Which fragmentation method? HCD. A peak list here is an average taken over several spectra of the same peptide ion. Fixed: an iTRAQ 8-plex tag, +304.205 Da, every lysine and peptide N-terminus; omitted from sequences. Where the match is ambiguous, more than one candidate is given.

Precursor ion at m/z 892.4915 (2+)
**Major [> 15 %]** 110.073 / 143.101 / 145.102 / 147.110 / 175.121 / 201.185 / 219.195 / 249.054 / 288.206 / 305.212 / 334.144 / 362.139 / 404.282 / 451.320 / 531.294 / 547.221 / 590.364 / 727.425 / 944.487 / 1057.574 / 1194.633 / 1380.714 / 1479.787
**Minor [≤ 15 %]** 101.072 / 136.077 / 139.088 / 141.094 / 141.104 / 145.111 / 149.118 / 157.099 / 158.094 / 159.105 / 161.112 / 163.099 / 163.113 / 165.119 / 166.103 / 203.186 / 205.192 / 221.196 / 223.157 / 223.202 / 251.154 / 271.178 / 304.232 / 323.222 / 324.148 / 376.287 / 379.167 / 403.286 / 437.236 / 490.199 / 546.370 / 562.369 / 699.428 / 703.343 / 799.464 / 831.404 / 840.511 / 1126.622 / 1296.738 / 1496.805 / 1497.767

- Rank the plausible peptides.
  VWHILQGDQDLR
Estimated probability: 0.99

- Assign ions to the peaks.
  immonium Q at 101.07, immonium H at 110.07, y1-NH3 at 158.09, y1 at 175.12, int. HI-CO at 223.16, int. HI at 251.15, y2-NH3 at 271.18, y2 at 288.21, intact tag at 305.21, int. WH at 324.15, a1 at 376.29, b1 at 404.28, int. WHI at 437.24, y4 at 531.29, a2 at 562.37, b2 at 590.36, a3 at 699.43, y6 at 703.34, b3 at 727.43, y7 at 831.40, b4 at 840.51, y8 at 944.49, y9 at 1057.57, y10 at 1194.63, y11 at 1380.71, b10 at 1496.81

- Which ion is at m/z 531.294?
  The peak at m/z 531.294 belongs to y4, i.e. the last 4 residues (QDLR), charge 1+.

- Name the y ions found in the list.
  y1, y2, y4, y6, y7, y8, y9, y10 and y11.